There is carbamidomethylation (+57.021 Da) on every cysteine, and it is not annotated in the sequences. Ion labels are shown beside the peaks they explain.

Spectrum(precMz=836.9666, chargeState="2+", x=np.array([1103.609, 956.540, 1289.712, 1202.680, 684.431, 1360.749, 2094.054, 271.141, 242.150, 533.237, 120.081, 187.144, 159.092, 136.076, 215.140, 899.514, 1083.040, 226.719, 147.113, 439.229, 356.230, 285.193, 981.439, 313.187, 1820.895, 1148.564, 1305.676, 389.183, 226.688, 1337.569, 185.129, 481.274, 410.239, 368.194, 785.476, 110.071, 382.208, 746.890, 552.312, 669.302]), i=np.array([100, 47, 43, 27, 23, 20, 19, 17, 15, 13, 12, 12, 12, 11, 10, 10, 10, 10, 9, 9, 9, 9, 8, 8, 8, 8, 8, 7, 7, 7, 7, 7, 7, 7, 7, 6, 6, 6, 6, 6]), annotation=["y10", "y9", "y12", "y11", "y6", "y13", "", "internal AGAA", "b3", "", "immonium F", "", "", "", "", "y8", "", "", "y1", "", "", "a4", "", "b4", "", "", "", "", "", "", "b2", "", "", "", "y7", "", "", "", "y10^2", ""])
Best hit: IAGAASVFGNTPLDVIK, near certain, 99%
Intensity explained: 63%
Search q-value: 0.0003
Order not fixed by the main ion series: I1-A2, P12-I16

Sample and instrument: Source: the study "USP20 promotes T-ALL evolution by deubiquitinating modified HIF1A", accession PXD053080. Organism of origin: Homo sapiens. Recorded for this sample: material: cell lysate immunoprecipitate; genotype: USP20-Flag overexpression; treatment: anti-Flag (USP20-Flag) pull-down. The protein sample was treated with trypsin for digestion. Data acquired on Orbitrap Exploris 480. Fragment peaks have been charge-reduced to 1+ wherever their charge could be determined.